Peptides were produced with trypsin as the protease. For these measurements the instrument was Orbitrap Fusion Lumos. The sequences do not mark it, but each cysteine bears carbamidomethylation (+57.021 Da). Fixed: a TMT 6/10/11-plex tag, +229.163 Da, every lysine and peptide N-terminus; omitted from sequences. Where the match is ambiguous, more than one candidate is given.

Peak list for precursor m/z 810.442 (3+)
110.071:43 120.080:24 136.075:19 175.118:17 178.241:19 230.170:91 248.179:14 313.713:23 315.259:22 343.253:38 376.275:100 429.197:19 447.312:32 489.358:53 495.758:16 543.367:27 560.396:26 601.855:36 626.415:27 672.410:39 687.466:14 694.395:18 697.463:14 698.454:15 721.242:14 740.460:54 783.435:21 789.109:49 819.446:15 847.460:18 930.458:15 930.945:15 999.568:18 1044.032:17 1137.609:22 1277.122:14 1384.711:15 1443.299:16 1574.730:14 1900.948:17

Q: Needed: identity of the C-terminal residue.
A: Lysine, i.e. K.

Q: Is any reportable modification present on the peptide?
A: Yes; oxidation on M5.

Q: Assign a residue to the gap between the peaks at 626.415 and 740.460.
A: Gap: 114.045 | Match: asparagine (N) | Residue mass: 114.043

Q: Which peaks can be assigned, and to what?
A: y1 +K at 376.28, y2 +L at 489.36, y3 +H at 626.42, y3++ at 313.71, y4 +N at 740.46, y16++ at 1044.03, b1 +I at 343.25, b3 +SI at 543.37, b4 +E at 672.41, b5 +M(+15.99) at 819.45, b11-CH4SO at 1384.71, a1 at 315.26, precursor-CH4SO+++ at 789.11, Imm-H at 110.07, cleaved tag at 230.17

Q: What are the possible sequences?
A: ISIEM(+15.99)NGTLEDQLNHLK
How sure: firm

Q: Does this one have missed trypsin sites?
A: The peptide contains none.

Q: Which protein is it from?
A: Actinin alpha 4 (ACTN4, A0ABI8AA22), residues 788 to 804.

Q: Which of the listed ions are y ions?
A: y1, y2, y3, y4 and y16.

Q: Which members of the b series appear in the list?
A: b1, b3, b4 and b5.